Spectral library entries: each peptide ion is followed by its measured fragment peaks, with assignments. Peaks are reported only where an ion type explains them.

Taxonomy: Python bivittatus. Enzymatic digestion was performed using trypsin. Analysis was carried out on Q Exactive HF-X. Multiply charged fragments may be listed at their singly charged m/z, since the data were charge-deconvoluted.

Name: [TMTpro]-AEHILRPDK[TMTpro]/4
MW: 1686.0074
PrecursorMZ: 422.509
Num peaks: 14
110.0717 100 imm. H
223.1554 5 int(HI-CO)
251.1504 4 int(HI)
305.2144 15 cleaved tag
348.2570 5 a1
376.2520 22 b1
451.3202 13 y1
466.7961 9 y5++
477.3000 9 a2
642.3530 28 b3
663.4003 11 y3
1045.6693 26 y6
1182.7275 10 y7
1236.7024 4 b8
Probability correct: 99%

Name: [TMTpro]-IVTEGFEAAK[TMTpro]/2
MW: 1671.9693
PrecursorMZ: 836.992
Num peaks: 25
305.2141 15 cleaved tag
390.3032 17 a1
418.2982 43 b1
451.3196 24 y1
517.3668 22 b2
522.3568 15 y2
593.3942 16 y3
618.4141 10 b3
719.4617 3 a4
722.4364 8 y4
729.4465 2 b4-H2O
747.4562 13 b4
804.4782 9 b5
869.5040 5 y5
923.5517 4 a6
926.5263 19 y6
951.5458 8 b6
1052.5931 3 a7
1055.5677 8 y7
1080.5896 16 b7
1151.6265 15 b8
1156.6163 17 y8
1222.6636 10 b9
1255.6847 19 y9
1672.9746 100 precursor
Probability correct: 99%